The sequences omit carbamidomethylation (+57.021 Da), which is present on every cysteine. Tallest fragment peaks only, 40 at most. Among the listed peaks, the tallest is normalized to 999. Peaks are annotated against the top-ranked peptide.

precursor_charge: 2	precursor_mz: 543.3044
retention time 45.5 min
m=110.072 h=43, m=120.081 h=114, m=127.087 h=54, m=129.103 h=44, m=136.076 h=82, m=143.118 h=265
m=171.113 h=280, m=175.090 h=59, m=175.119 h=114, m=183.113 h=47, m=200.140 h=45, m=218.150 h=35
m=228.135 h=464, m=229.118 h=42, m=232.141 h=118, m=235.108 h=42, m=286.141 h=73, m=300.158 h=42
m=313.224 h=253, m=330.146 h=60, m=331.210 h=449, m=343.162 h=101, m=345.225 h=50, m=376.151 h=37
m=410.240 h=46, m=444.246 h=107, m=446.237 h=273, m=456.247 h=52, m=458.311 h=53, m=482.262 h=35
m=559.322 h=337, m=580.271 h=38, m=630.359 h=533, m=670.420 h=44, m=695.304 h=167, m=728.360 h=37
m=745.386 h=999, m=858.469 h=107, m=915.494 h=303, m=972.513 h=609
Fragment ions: 175.119 is y1 +R, 232.141 is y2 +G, 331.210 is y3 +V, 446.237 is y4 +D, 559.322 is y5 +L, 630.359 is y6 +A, 745.386 is y7 +D, 858.469 is y8 +L, 915.494 is y9 +G, 972.513 is y10 +G, 171.113 is b2 +LG, 228.135 is b3 +G, 456.247 is b5 +LD, 728.360 is y7-17, 143.118 is a2, 200.140 is a3, 229.118 is internal-LD, 286.141 is internal-GLD, 300.158 is internal-LDA, 343.162 is internal-GGLD
Rank 1: LGGLDALDVGR, probability 0.99
Calculated monoisotopic mass: 1084.5877 Da | Precursor mass error: +6.1 ppm | Cleavages seen: 10 of 10 | Species: Homo sapiens | Neutral mass: 1084.594 Da | Stretches of unproven order: none

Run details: Sample from Homo sapiens. Fragmented by HCD.